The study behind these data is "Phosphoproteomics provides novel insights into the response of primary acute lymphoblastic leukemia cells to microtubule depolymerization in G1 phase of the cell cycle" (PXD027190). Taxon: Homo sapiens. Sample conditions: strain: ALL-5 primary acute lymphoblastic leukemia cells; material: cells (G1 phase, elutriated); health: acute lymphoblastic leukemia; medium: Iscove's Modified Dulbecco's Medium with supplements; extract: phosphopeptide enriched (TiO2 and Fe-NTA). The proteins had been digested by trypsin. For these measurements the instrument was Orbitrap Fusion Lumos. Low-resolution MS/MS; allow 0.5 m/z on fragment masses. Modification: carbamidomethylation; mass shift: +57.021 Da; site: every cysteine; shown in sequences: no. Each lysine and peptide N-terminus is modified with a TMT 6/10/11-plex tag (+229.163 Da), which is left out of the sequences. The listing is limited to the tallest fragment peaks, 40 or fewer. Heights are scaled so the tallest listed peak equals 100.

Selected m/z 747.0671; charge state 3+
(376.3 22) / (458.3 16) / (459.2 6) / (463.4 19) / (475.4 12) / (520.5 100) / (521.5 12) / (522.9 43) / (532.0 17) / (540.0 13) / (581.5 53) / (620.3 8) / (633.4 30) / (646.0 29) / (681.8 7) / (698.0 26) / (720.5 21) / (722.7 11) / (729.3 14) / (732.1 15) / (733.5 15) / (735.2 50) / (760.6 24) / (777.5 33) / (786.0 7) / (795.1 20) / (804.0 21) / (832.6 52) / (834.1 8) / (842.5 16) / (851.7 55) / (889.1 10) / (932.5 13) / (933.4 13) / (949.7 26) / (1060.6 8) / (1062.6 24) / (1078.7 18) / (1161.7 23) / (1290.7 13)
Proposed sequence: EYFLS[Phospho]EIDEAKK
Match probability: 60%
Alternatives: EY[Phospho]FLSEIDEAKK 30%; GADFLVTEVENGGSLGSK at M+1 5%
Protein's organism: Homo sapiens
Precursor neutral mass: 2238.179 Da
Fragment ions for the leading candidate: 376.3 y1, 475.4 b5^2, 540.0 b6^2, 581.5 y6^2, 646.0 y7^2, 720.5 y8-H2O^2, 729.3 y8^2, 733.5 y2, 786.0 y9^2, 1060.6 b6-H2O, 1161.7 y6, 1290.7 y7